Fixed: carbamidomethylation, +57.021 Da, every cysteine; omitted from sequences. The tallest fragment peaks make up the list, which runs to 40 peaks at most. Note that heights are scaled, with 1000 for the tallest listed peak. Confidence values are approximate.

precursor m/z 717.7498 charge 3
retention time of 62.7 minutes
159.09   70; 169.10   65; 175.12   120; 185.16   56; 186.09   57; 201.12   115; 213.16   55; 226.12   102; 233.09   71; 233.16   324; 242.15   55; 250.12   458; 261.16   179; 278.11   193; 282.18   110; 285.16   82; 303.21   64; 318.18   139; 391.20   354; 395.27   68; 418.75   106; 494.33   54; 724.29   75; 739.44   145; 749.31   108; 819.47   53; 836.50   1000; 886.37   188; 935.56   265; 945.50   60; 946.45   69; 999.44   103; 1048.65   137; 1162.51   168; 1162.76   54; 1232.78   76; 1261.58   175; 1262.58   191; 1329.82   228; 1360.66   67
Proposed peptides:
1. NYLVANFPALIVPPLPEKR [confident]
Modifications: none; Theoretical neutral mass: 2150.2252 Da; Share of listed intensity explained: 62%; Bond coverage: 10 of 18; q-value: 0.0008; Precursor neutral mass: 2150.228 Da; Order not fixed by the main ion series: N1-Y2, V4-F7, A9-L10, P14-E17
Explained peaks:
| m/z | ion |
|---|---|
| 169.10 | PA internal |
| 175.12 | y1 |
| 185.16 | LV-CO internal |
| 186.09 | AN internal |
| 213.16 | LV internal |
| 250.12 | a2 |
| 278.11 | b2 |
| 282.18 | PAL internal |
| 285.16 | VAN internal |
| 303.21 | y2 |
| 391.20 | b3 |
| 395.27 | PALI internal |
| 418.75 | y7^2 |
| 494.33 | PALIV internal |
| 739.44 | y6 |
| 819.47 | y7-NH3 |
| 836.50 | y7 |
| 935.56 | y8 |
| 1048.65 | y9 |
| 1232.78 | y11 |
| 1329.82 | y12 |

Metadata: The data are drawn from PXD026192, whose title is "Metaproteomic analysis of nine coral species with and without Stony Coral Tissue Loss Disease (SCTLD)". Experimental condition: organism: Dichocoenia stokesii; material: coral nubbin (tissue with skeleton). The digesting enzyme was trypsin. Instrument = Orbitrap Fusion Lumos.